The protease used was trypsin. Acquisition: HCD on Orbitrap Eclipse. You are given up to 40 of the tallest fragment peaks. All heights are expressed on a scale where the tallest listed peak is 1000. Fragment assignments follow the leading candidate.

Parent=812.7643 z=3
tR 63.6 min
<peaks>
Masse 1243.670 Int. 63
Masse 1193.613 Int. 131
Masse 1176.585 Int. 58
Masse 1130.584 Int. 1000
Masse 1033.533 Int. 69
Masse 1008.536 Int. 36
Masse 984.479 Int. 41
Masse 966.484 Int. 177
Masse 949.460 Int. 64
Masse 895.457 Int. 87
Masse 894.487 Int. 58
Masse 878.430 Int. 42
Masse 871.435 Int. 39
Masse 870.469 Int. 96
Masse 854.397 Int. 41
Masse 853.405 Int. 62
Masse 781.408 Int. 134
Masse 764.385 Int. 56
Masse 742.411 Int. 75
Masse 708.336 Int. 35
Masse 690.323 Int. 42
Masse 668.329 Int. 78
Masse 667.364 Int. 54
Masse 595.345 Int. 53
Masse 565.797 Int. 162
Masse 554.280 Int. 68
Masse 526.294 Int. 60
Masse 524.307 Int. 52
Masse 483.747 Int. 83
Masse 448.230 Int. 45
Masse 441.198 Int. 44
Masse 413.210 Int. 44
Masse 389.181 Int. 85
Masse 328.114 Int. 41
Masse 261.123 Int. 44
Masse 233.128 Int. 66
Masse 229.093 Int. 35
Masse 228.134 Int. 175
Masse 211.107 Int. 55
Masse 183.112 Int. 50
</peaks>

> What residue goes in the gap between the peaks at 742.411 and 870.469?
Delta = 128.058; match: glutamine (Q) (residue mass 128.059).

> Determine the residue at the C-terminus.
K, lysine.

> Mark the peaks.
| m/z | ion |
|---|---|
| 524.307 | y4 |
| 595.345 | y5 |
| 742.411 | y6 |
| 870.469 | y7 |
| 1033.533 | y8 |
| 1130.584 | y9 |
| 565.797 | y9²⁺ |
| 1243.670 | y10 |
| 228.134 | b2 |
| 668.329 | b6 |
| 781.408 | b7 |
| 894.487 | b8 |
| 1008.536 | b9 |
| 1193.613 | b11 |
| 211.107 | b2-NH3 |
| 764.385 | b7-NH3 |
| 1176.585 | b11-NH3 |
| 229.093 | int NN |
| 233.128 | int PY-CO |
| 261.123 | int PY |
| 328.114 | int PDD |
| 389.181 | int PYQ |
| 441.198 | int PDDL |
| 554.280 | int PDDLL |
| 667.364 | int PDDLLL |
| 708.336 | int PYQFAT |

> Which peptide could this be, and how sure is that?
{"LNPDDLLLNNAIPYQFATYLK": "confident, 99%"}

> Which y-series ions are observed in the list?
y4, y5, y6, y7, y8, y9 and y10.

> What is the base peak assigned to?
Identity of m/z 1130.584: y9 - the last 9 residues (PYQFATYLK), charge 1+.

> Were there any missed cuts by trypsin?
Missed sites: 0.